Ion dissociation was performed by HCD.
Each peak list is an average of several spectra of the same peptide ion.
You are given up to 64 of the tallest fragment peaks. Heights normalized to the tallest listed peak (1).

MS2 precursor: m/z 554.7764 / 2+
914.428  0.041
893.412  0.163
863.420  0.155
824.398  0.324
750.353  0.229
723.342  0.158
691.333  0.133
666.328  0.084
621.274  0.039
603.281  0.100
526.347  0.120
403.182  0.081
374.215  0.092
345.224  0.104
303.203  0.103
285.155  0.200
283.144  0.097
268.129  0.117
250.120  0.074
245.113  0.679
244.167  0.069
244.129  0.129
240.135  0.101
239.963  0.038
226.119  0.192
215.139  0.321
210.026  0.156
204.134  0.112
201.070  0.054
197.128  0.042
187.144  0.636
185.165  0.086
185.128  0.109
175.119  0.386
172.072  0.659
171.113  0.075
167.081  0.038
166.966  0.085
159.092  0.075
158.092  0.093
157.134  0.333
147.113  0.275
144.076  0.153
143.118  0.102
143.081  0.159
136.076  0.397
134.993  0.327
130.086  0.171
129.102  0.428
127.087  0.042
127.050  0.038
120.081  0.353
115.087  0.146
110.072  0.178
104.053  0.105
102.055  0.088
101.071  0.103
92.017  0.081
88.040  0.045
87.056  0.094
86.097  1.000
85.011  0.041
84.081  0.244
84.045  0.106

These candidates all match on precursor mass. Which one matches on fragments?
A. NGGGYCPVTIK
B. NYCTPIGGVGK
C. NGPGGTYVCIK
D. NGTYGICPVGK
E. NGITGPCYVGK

E

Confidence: 99%
Fragment matches: imm. K-NH3 (84.081), imm. L/I (86.097), a1 (87.056), y1-H2O (129.102), y1-NH3 (130.086), imm. Y (136.076), a2 (144.076), y1 (147.113), b2 (172.072), y2 (204.134), b3-NH3 (268.129), b3 (285.155), y3 (303.203), y6 (666.328), y7 (723.342), y8 (824.398)